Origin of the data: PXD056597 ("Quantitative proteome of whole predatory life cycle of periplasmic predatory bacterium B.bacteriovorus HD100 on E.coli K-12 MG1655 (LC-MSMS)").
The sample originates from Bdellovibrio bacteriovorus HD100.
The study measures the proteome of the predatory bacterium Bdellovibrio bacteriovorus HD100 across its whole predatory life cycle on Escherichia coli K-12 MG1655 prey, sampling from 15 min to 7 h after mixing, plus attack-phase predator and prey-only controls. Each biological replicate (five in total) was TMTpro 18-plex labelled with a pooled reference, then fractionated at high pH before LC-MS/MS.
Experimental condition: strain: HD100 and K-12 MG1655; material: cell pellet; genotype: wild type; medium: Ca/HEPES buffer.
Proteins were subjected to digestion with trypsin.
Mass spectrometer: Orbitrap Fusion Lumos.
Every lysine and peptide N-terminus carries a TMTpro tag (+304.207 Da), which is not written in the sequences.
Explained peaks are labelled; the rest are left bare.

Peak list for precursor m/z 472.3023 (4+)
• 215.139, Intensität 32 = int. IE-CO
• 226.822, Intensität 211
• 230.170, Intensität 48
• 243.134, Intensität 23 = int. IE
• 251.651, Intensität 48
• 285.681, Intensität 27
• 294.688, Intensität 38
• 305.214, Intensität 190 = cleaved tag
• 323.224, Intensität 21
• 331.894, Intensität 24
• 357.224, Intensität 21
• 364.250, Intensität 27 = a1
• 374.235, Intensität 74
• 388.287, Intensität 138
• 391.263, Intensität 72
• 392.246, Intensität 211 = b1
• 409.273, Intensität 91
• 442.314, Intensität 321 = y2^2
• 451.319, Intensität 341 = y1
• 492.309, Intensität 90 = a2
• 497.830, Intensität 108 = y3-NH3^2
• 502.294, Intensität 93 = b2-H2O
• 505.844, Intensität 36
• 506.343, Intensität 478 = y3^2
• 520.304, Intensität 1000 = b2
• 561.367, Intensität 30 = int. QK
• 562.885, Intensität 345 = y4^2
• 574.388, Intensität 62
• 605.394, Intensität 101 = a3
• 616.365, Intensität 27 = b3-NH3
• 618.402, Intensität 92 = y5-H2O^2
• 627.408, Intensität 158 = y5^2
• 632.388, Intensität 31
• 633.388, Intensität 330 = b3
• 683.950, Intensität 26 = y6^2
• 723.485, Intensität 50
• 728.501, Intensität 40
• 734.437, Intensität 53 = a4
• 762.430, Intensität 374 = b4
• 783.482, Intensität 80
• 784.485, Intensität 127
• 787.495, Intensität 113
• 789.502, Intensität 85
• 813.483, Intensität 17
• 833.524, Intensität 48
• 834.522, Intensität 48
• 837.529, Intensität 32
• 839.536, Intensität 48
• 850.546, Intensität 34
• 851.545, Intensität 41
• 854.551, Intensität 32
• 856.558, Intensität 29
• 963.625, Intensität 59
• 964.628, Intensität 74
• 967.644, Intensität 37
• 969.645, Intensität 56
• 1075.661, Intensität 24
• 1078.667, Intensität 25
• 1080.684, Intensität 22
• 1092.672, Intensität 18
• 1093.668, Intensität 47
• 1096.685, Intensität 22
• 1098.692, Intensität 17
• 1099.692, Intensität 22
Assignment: SQIEIQKK (almost certain, 99%)
Mods: only the fixed ones
Elemental formula: C66[13C]21H151N15[15N]6O23
Matched intensity: 67%
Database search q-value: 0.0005
Protein match: OmpH protein (ompH, Q6MMX8)
Protein positions: 103-110
Residues whose order the peaks leave open: none